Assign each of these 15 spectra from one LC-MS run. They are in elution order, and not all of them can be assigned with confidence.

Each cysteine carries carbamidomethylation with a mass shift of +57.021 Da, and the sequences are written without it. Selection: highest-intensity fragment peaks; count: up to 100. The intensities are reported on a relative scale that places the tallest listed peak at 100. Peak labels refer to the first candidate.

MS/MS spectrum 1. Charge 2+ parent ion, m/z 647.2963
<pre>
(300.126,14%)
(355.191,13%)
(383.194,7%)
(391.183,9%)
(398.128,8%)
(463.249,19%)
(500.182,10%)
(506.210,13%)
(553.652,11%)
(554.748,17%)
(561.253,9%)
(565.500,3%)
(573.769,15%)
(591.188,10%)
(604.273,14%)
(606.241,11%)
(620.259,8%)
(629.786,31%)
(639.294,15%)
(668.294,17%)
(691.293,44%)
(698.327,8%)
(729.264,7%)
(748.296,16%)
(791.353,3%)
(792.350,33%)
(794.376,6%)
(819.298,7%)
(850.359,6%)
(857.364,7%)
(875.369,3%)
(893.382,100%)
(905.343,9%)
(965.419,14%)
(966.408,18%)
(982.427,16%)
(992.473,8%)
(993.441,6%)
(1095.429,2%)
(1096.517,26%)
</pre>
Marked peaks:
y3	391.183
y4	506.210
y5	620.259
y6	691.293
y7	792.350
y8	893.382
y8-H2O	875.369
y11-H2O²⁺	573.769
b4-H2O	383.194
Rank 1: EATVTTANN[+0.9840]DEK
Est. probability: 0.95
Could also be: none
Modified residues: deamidation on N9; Mass error: +3.7 ppm; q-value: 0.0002

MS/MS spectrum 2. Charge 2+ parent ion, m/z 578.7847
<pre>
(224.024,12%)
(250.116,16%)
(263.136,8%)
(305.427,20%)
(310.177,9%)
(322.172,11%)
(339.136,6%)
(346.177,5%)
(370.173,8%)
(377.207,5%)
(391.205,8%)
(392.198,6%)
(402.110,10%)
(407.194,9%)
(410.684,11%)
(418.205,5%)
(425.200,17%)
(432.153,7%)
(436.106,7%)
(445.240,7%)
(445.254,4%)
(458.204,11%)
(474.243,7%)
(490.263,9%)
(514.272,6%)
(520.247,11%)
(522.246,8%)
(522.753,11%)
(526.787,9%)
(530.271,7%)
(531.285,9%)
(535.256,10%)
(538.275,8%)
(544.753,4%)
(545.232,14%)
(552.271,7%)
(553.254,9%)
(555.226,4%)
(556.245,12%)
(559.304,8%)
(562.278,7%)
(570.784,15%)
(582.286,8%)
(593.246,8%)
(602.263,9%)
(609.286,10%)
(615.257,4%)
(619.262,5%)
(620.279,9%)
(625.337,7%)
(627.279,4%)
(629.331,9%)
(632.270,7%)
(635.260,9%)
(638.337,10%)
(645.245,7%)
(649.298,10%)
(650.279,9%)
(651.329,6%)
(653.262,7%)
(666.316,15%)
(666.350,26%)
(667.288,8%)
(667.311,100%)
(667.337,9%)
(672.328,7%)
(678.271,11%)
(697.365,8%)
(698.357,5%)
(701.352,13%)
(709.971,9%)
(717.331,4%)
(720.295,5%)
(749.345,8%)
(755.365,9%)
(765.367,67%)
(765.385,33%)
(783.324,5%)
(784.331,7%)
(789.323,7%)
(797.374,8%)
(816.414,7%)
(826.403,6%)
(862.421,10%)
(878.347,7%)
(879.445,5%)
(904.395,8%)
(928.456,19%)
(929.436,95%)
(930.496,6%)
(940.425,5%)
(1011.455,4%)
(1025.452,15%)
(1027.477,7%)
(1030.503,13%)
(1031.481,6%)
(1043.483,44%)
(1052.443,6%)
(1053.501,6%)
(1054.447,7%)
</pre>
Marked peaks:
y2	310.177
y4	552.271
y5	666.316
y6	765.385
y7	928.456
y8	1043.483
y8²⁺	522.246
y3-NH3	407.194
y4-NH3	535.256
y5-NH3	649.298
Rank 1: LN[+0.9840]YVNQNYK
Est. probability: 0.60
Could also be: LNYVNQN[+0.9840]YK (0.15); LNYVN[+0.9840]QNYK (0.05); LNYVNQ[+0.9840]NYK (0.05)
The doubt is over which residue is modified.
Protein match: Porin (SAMN05444388_101124, A0A1M5FVJ1); Protein's organism: Flavobacterium johnsoniae

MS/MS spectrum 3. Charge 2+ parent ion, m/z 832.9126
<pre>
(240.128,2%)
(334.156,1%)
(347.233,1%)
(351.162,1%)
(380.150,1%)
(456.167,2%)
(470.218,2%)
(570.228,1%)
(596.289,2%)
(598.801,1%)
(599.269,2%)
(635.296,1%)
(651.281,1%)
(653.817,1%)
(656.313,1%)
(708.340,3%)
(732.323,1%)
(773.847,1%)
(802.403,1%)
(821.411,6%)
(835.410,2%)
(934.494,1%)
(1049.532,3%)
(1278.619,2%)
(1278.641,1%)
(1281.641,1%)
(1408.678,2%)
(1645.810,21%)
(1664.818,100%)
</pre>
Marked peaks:
y3	347.233
y6	708.340
y7	821.411
y8	934.494
y9	1049.532
y12	1408.678
b4-NH3	470.218
b5-NH3	599.269
b11-NH3²⁺	651.281
precursor	1664.818
Rank 1: QKETQ[+0.9840]DLLNSCTVK
Est. probability: 0.45
Could also be: Q[+0.9840]KETQDLLNSCTVK (0.20)
The doubt is over which residue is modified.

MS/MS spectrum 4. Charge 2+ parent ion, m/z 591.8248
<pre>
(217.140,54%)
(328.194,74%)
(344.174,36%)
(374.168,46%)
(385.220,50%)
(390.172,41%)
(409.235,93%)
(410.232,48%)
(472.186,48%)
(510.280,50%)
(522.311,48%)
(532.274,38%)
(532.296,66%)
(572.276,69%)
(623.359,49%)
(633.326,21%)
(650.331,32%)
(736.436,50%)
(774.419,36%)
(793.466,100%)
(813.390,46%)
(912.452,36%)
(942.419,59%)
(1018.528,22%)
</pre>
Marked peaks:
y3	409.235
y4	522.311
y5	623.359
y6	736.436
y7	793.466
b4	390.172
b8	774.419
y10-NH3	1018.528
Rank 1: FGGQGITIHPR
Est. probability: 0.99
Could also be: none
Modified residues: none; Mass error: +3.8 ppm; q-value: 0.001; Protein match: Pyridoxine 5'-phosphate synthase (pdxJ, A5FJ95); Protein's organism: Flavobacterium johnsoniae

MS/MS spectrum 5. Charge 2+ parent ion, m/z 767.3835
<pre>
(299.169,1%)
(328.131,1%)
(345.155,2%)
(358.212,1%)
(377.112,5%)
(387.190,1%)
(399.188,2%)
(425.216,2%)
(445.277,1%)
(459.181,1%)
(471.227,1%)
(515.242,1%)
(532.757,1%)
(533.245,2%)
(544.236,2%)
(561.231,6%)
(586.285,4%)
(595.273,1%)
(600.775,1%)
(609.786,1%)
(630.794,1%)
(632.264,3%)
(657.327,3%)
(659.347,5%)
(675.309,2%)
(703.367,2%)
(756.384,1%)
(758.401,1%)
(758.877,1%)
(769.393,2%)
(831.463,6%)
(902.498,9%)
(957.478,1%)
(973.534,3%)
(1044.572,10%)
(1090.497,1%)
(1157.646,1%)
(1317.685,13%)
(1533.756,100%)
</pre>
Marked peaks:
y5	445.277
y7	703.367
y8	831.463
y9	902.498
y10	973.534
y11	1044.572
y12	1157.646
y13	1317.685
y13²⁺	659.347
b3	377.112
b5	561.231
b6	632.264
b12-NH3²⁺	600.775
precursor-NH3²⁺	758.877
precursor	1533.756
GAAV internal	299.169
KEE internal	387.190
Rank 1: SECLAAAKEEGAAVK
Est. probability: 0.99
Could also be: none
Modified residues: only the fixed ones; Mass error: +1.3 ppm; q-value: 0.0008; Protein match: Small ribosomal subunit protein uS7 (rpsG, A5FMY4); Protein's organism: Flavobacterium johnsoniae; Termini: one end was not made by the enzyme

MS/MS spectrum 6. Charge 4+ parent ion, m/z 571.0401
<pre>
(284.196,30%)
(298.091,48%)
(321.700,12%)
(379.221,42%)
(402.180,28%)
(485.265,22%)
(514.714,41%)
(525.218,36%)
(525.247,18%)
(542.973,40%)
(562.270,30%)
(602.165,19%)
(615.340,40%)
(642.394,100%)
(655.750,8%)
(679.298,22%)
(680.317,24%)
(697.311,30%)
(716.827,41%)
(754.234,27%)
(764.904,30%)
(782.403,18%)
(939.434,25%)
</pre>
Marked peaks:
y5	642.394
y5²⁺	321.700
y6²⁺	379.221
b6	697.311
b6-H2O	679.298
Rank 1: ACHLNTCPVGIATQDPELRK via the M+1 peak
Est. probability: 0.60
Could also be: none

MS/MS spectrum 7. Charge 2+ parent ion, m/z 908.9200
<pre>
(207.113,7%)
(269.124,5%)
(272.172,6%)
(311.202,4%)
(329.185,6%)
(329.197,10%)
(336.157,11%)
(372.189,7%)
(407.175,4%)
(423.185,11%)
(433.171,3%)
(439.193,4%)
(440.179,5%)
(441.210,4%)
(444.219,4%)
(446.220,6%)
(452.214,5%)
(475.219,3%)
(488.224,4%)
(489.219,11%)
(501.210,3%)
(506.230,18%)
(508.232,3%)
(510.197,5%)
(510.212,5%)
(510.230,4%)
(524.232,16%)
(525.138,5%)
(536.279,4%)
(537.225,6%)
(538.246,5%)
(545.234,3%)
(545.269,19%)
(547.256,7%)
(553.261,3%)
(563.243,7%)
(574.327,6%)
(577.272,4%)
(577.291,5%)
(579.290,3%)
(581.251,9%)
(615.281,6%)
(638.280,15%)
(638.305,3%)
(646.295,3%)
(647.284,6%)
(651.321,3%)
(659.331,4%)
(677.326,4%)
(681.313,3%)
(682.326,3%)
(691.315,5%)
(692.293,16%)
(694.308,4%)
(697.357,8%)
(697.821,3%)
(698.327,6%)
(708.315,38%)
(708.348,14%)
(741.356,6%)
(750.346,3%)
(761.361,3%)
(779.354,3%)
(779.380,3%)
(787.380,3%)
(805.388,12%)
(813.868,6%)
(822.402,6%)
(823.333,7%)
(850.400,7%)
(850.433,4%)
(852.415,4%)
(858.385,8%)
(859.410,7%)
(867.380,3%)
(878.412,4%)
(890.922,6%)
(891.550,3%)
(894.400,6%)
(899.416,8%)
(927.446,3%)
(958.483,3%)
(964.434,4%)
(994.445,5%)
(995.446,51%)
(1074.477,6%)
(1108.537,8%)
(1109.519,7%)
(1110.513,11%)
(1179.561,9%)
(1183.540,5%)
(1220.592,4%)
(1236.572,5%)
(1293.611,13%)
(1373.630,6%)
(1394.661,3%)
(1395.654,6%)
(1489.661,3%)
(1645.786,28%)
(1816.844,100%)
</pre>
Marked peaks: -
Rank 1: no reliable match

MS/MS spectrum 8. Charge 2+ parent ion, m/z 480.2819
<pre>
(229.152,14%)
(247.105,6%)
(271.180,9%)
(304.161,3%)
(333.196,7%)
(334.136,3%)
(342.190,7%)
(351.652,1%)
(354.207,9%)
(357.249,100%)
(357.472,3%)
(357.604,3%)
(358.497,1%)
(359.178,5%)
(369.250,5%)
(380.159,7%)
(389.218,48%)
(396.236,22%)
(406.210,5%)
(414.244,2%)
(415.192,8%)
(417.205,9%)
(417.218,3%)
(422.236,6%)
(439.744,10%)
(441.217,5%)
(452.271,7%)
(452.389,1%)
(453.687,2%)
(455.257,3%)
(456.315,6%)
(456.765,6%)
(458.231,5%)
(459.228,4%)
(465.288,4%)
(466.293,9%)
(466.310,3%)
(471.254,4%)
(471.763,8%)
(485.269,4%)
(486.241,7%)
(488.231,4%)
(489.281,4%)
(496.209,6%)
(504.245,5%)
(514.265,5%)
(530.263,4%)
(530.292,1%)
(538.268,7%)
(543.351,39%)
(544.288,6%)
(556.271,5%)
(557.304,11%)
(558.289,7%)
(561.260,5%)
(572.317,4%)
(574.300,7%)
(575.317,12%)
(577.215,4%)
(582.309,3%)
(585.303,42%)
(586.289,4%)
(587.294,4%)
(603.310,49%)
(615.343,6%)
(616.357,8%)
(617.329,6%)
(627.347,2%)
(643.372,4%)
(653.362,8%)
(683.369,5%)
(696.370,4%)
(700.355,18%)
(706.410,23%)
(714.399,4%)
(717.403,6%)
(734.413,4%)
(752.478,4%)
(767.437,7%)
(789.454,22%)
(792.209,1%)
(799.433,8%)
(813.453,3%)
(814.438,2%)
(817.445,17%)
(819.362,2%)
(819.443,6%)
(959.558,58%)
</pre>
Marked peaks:
y3	357.249
y4	456.315
y5	543.351
y6	706.410
y7	789.454
b4	417.218
b5	504.245
b6	603.310
b7	700.355
b8	813.453
b5-H2O	486.241
b6-H2O	585.303
a4	389.218
a6	575.317
precursor-NH3²⁺	471.763
precursor	959.558
T[-18.0106]YS internal	334.136
Rank 1: GLT[-18.0106]YSVPLK
Est. probability: 0.90
Could also be: none
Modified residues: dehydration on T3; Mass error: +0.5 ppm; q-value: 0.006; Protein match: DNA-directed RNA polymerase subunit beta (rpoB, A5FIJ3); Protein's organism: Flavobacterium johnsoniae

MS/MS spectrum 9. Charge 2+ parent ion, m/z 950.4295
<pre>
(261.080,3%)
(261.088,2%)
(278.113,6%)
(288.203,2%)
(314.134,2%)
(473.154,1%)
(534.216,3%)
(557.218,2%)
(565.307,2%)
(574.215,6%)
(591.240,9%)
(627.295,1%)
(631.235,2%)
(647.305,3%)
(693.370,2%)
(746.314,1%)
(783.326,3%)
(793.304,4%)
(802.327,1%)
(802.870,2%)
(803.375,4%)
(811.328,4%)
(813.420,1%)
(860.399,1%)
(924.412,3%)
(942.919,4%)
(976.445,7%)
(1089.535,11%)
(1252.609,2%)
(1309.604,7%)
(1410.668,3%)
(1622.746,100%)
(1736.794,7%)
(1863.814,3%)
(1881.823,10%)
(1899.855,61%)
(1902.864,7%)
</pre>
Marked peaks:
y2	288.203
y4	565.307
y5	693.370
y8	976.445
y9	1089.535
y10	1252.609
y12	1410.668
y14	1622.746
y15	1736.794
b2	278.113
b5	591.240
b7	811.328
b8	924.412
y14-H2O²⁺	802.870
b2-NH3	261.088
b5-NH3	574.215
b6-NH3	631.235
precursor	1899.855
PDT internal	314.134
PDTGY internal	534.216
PDTGYL internal	647.305
y14-H2O²⁺ M+1	803.375
Rank 1: YNPDTGYLN[-17.0265]GEQYNIR
Est. probability: 0.70
Could also be: none

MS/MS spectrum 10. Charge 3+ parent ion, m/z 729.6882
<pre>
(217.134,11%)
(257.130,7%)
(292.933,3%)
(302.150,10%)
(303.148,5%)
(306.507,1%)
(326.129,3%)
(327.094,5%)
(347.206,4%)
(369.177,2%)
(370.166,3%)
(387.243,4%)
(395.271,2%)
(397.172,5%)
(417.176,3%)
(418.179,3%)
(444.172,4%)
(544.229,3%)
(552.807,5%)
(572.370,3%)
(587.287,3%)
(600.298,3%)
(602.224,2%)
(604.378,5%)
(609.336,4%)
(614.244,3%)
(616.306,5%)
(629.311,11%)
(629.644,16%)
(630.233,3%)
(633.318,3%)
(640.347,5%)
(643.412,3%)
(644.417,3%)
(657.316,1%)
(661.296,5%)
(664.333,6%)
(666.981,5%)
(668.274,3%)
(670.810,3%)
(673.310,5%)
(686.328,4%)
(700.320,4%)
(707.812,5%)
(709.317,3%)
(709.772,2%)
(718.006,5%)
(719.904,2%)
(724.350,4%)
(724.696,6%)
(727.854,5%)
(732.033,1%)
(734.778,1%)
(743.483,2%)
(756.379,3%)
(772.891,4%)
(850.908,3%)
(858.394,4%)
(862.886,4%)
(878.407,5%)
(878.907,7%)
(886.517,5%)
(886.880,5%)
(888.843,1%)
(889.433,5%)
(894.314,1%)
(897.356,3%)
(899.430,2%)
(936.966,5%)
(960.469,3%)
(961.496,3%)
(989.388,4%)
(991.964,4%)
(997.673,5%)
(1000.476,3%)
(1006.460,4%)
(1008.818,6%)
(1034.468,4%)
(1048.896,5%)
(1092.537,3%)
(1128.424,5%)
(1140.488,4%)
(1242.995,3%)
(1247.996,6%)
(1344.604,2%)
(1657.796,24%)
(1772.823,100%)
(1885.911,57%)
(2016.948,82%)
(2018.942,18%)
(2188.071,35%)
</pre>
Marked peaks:
y5	633.318
y8	961.496
y9	1092.537
y15	1657.796
y16	1772.823
y17	1885.911
y17³⁺	629.311
y18	2016.948
b3	302.150
b6	587.287
y16-NH3²⁺	878.407
y17³⁺ M+1	629.644
y16-NH3²⁺ M+1	878.907
Rank 1: GIMLN[+0.9840]GGSVQHMSQLTQQEK
Est. probability: 0.45
Could also be: none

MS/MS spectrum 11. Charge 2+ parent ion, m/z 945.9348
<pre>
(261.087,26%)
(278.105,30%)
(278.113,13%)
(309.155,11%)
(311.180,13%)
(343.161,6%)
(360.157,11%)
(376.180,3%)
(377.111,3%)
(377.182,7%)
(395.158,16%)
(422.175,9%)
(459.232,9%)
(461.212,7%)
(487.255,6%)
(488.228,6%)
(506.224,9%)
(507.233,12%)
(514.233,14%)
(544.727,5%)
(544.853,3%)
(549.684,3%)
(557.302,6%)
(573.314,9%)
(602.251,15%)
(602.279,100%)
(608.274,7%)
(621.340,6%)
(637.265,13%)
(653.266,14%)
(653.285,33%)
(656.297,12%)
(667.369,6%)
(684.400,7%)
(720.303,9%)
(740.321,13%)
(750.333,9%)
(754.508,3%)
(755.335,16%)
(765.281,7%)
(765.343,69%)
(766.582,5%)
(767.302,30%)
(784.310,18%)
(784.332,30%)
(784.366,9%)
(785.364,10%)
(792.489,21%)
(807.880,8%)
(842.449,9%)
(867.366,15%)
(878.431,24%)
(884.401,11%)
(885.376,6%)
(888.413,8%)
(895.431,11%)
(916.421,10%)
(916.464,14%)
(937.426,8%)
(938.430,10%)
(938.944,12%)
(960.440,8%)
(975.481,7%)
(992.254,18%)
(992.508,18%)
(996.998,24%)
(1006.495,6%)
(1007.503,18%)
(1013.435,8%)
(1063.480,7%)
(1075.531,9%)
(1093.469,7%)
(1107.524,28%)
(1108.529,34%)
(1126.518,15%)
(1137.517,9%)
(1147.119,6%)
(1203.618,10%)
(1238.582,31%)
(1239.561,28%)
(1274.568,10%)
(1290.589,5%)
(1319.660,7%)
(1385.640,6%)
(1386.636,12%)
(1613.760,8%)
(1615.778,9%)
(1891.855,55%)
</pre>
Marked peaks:
y4	487.255
y5	602.279
y6	765.343
y7	878.431
y8	1006.495
y9	1107.524
y10	1238.582
y11	1385.640
y13	1613.760
b2	278.113
b3	377.182
b4	506.224
b5	653.285
b6	784.332
b7	885.376
b8	1013.435
b9	1126.518
b2-NH3	261.087
b3-NH3	360.157
b6-NH3	767.302
b7-H2O	867.366
b9-H2O	1108.529
precursor-NH3²⁺	937.426
NVE internal	343.161
Rank 1: YNVEFMTQIYN[+0.9840]DQPK
Est. probability: 0.70
Could also be: YNVEFMTQIYNDQ[+0.9840]PK (0.25)
The doubt is over which residue is modified.

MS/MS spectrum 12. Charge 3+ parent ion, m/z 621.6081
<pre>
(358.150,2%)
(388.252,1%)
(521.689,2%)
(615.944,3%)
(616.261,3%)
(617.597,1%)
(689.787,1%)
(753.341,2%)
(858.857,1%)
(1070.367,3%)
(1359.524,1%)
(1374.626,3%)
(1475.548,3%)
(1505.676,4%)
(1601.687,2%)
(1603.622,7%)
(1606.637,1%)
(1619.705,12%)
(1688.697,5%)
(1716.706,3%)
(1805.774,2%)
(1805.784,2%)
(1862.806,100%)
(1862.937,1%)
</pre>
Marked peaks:
y4	388.252
y13	1374.626
y14	1505.676
y14²⁺	753.341
y15	1619.705
y16	1805.784
b3	358.150
b10	1070.367
b13	1475.548
b15	1603.622
b16	1716.706
y15-H2O	1601.687
a16	1688.697
precursor	1862.806
Rank 1: GWNMGGTAQELYEAGIK + a calcium ion in place of two protons (+37.947 Da) (site open)
Est. probability: 0.90
Could also be: none
Protein match: Susd and RagB outer membrane lipoprotein (SAMN05444388_10227, A0A1M5IBB6); Protein's organism: Flavobacterium johnsoniae

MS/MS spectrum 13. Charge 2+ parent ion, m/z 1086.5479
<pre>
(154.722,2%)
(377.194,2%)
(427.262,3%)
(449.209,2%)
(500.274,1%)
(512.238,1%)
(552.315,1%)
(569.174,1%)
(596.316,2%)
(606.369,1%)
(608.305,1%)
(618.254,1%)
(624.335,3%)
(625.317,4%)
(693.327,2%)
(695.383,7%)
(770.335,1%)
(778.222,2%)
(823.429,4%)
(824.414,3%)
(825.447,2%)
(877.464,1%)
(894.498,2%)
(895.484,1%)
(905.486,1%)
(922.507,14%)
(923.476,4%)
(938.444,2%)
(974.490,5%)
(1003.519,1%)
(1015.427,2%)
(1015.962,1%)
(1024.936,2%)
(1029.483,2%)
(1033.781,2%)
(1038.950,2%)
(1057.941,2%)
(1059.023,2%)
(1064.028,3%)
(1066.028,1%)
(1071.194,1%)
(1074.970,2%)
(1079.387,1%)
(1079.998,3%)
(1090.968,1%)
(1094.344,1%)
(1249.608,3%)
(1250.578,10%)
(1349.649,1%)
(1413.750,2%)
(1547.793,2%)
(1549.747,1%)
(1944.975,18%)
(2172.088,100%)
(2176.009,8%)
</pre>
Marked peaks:
y4	552.315
y7	938.444
y10	1249.608
y10²⁺	625.317
y13	1547.793
b6	624.335
b7	695.383
b8	823.429
b9	922.507
b9-NH3	905.486
Rank 1: NLPGEIAQVPVDEQETYLR via the M+1 peak
Est. probability: 0.20
Could also be: NLPGEIAQVPVDEQ[+0.9840]ETYLR (0.20); N[+0.9840]LPGEIAQVPVDEQETYLR (0.15); NLPGEIAQ[+0.9840]VPVDEQETYLR (0.05)

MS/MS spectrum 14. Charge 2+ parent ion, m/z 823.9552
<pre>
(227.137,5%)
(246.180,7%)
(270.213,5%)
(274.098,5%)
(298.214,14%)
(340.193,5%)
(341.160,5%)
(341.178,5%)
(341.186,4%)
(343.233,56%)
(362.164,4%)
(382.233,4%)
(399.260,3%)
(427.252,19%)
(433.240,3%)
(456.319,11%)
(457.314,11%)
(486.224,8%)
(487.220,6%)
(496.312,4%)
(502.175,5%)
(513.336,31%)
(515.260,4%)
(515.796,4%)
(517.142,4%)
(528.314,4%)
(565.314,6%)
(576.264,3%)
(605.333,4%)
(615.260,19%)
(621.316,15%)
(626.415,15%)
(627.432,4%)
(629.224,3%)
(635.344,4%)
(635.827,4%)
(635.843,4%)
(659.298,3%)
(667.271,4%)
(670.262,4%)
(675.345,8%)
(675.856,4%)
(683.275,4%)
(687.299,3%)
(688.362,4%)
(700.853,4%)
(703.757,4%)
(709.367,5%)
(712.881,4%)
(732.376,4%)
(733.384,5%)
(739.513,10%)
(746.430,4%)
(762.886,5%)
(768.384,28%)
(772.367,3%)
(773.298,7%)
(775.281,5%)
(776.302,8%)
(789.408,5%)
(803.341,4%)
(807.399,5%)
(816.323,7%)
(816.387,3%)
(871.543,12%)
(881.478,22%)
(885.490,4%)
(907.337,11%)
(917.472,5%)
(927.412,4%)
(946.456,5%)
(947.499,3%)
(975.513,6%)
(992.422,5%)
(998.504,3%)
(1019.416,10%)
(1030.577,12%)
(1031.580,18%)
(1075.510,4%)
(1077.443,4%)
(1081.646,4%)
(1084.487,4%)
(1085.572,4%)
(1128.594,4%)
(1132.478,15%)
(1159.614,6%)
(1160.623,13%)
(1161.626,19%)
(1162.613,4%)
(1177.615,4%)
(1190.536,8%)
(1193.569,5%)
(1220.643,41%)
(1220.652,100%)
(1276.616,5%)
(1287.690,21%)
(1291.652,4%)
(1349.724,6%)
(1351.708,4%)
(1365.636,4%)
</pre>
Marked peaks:
y4	433.240
y6	621.316
y7	768.384
y8	881.478
y11	1220.652
y12²⁺	675.345
b3	298.214
b4	427.252
b6-H2O	635.344
a3	270.213
a4	399.260
Rank 1: LAIQ[+0.9840]PELLFSTQGTK
Est. probability: 0.65
Could also be: none

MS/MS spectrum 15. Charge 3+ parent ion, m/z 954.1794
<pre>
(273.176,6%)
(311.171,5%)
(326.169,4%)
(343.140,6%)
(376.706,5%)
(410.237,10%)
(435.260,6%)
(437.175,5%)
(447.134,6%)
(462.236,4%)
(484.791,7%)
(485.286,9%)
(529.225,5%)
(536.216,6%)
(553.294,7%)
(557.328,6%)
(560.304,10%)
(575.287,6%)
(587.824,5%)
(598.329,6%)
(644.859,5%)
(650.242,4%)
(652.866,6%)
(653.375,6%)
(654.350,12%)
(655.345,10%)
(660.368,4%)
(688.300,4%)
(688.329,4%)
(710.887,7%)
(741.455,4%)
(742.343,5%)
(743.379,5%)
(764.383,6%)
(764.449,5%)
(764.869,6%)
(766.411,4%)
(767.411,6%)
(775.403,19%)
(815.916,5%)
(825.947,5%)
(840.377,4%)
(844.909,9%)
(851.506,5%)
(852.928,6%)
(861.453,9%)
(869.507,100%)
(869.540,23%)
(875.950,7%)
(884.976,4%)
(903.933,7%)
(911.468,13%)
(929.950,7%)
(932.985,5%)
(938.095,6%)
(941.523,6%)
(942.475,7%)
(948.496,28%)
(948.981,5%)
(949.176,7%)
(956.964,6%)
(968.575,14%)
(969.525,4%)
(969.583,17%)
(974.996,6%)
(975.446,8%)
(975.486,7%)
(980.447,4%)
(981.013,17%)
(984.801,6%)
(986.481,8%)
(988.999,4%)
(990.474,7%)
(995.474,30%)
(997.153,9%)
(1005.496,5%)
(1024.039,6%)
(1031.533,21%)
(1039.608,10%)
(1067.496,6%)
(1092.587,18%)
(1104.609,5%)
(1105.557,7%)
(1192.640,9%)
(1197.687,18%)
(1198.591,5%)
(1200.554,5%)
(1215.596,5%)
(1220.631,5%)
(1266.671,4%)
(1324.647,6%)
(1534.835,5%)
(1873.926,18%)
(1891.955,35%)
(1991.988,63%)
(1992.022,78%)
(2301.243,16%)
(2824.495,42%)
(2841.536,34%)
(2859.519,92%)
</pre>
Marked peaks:
y5	560.304
y8	869.507
y8²⁺	435.260
y9	968.575
y9²⁺	484.791
y10	1039.608
y12	1197.687
b6	654.350
b10	1092.587
b12²⁺	652.866
b18	1891.955
y8-H2O	851.506
y16-H2O²⁺	825.947
y17-NH3²⁺	875.950
b3-H2O	311.171
b11-NH3²⁺	587.824
b18-H2O	1873.926
precursor	2859.519
PEV internal	326.169
y9 M+1	969.583
Rank 1: EAKPEVPPMLVLDENGTAVPLVDLQGK via the M+1 peak
Est. probability: 0.50
Could also be: EAKPEVPPMLVLDEN[+0.9840]GTAVPLVDLQGK (0.25)
Either deamidation, or the instrument picked a heavier isotope.

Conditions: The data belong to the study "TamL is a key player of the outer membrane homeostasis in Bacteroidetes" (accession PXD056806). Taxon: Flavobacterium johnsoniae. Protein digestion was performed with trypsin. Run on timsTOF Pro.